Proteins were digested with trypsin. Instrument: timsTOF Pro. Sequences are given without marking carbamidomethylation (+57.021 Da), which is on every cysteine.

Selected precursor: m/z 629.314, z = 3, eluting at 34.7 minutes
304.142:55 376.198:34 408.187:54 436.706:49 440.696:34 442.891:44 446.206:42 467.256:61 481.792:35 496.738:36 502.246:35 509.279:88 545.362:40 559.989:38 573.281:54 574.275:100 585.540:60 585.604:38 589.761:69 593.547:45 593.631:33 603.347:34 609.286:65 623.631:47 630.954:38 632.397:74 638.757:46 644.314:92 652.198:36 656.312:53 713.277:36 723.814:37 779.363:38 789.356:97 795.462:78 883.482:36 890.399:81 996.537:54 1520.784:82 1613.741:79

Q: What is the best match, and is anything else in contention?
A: M(ox)RPTATDTNSYSITIAK - high, 99%

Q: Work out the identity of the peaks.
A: 304.142 -> b2, 502.246 -> b4, 509.279 -> b5-CH4SO, 545.362 -> y5, 573.281 -> b5, 632.397 -> y6, 656.312 -> b6-H2O, 789.356 -> b7, 795.462 -> y7, 890.399 -> b8, 996.537 -> y9

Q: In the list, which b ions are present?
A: b2, b4, b5, b7 and b8.

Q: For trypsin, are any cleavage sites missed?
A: No, none.

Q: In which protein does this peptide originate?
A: Profilin (LOC123728780, A0ABM3DFU5, Salmo salar), residues 92 to 108 (shared; other genes: 2).